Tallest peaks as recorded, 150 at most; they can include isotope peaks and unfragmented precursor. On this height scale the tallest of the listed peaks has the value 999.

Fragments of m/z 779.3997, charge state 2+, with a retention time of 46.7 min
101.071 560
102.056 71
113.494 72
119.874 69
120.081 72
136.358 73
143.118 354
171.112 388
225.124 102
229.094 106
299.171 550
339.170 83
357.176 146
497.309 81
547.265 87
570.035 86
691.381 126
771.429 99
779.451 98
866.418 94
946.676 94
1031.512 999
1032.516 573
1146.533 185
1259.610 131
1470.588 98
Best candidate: GLQLDPENPAASAFK [fairly high]
Modified residues: none; Elemental formula: C69H108N18O23; Monoisotopic mass: 1556.7835 Da; Matched intensity: 77%; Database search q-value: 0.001; Protein: Probable transporter (CD630_13850, Q18BQ2); Location: 258-272; Protein's organism: Clostridioides difficile; Precursor neutral mass: 1556.785 Da; Order not fixed by the main ion series: G1-L2, P6-N8, P9-K15
Peak identities: {"101.071": "imm Q", "102.056": "imm E", "120.081": "imm F", "143.118": "a2", "171.112": "b2", "299.171": "b3", "357.176": "int(QLD)", "691.381": "y7", "1031.512": "y10", "1032.516": "y10 13C", "1146.533": "y11", "1259.610": "y12"}

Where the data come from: Material from Clostridioides difficile 630 was analysed. The sample: strain: 630Δerm; genotype: wild type; material: cells; medium: brain heart infusion; treatment: none (control, before nisin); time: 0 min; extract: membrane fraction; method: Q Exactive, top10 DDA. The peptides result from digestion with trypsin. The data were collected using HCD fragmentation.